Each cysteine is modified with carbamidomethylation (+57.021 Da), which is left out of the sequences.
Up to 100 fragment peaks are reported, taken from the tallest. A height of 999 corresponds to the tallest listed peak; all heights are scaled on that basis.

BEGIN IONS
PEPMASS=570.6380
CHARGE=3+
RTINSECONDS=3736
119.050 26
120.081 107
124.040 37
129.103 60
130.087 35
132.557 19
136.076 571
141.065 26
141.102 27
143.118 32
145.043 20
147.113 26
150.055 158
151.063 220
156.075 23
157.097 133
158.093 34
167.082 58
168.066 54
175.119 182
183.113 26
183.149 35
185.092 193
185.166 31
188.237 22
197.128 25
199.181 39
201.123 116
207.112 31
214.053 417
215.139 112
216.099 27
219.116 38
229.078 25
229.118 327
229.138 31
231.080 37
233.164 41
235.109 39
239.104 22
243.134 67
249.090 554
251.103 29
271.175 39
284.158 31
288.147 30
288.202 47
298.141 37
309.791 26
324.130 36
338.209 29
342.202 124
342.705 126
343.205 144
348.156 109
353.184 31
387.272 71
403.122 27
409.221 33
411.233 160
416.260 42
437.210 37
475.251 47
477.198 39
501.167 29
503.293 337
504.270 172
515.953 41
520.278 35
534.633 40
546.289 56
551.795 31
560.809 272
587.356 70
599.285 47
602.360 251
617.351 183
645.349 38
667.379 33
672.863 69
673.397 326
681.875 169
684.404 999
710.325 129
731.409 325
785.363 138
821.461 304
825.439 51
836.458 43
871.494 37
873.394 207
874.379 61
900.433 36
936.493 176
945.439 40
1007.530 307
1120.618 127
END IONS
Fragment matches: 175.12 (y1); 387.27 (y3); 587.36 (y5); 684.40 (y6); 342.71 (y6^2); 821.46 (y7); 411.23 (y7^2); 936.49 (y8); 1007.53 (y9); 504.27 (y9^2); 1120.62 (y10); 560.81 (y10^2); 617.35 (y11^2); 681.88 (y12^2); 731.41 (y13^2); 249.09 (b2); 348.16 (b3); 477.20 (b4); 158.09 (y1-NH3); 667.38 (y6-NH3); 551.80 (y10-H2O^2); 672.86 (y12-H2O^2); 185.09 (b2-CH4SO); 231.08 (b2-H2O); 284.16 (b3-CH4SO); 825.44 (b8-CH4SO); 201.12 (int(VE-CO)); 215.14 (int(EI-CO)); 229.12 (int(VE)); 243.13 (int(EI)); 298.14 (int(PAE)); 324.13 (int(ADH)); 342.20 (int(VEI))
Candidate sequences:
1. TM[+15.9949]VEIIADHPAELVR [98%]
Precursor error: +6.1 ppm
Protein: Runt-related transcription factor 2 (RUNX2, Q13950)
Organism: Homo sapiens
Order not shown by the fragments: T1-M2, A11-E12, L13-V14

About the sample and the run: Sample source (organism): Homo sapiens. The digestion used trypsin. Fragmentation used: HCD.